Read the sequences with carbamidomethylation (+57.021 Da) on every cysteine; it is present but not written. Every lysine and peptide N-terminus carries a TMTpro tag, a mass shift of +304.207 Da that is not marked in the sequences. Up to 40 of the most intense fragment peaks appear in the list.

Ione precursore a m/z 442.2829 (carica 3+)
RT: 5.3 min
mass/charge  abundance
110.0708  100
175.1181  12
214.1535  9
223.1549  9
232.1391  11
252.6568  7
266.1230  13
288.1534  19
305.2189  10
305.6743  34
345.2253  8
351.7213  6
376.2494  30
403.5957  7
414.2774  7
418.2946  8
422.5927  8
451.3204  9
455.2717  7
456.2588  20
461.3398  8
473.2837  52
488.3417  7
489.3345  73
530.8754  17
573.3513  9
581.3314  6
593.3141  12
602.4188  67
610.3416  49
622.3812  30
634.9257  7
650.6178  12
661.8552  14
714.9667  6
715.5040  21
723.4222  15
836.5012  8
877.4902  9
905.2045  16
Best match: ALILHQLGR
Confidence: very high, 99%
Modifications: only the fixed ones
Monoisotopic mass: 1323.8311 Da
Bond coverage: 8 of 8
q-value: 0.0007
Taxon: Homo sapiens
Termini: one end was not made by the enzyme
Stretches of unproven order: none
What each peak is:
  110.0708 immonium H
  489.3345 b2
  602.4188 b3
  473.2837 y4
  610.3416 y5
  305.6743 y5^2
  376.2494 b1
  715.5040 b4
  456.2588 y4-NH3
  723.4222 y6
  266.1230 internal-HQ
  593.3141 y5-NH3
  175.1181 y1
  232.1391 y2
  461.3398 a2
  836.5012 y7
  345.2253 y3
  455.2717 y4-H2O

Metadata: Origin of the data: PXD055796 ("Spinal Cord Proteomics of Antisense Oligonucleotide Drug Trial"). Source organism: Homo sapiens. The sample: run type: fraction series; material: spinal cord tissue; extract: high-pH reversed-phase peptide fraction; fraction: 28. Digestion was done with trypsin. Spectra were acquired by HCD fragmentation; the instrument was Orbitrap Astral.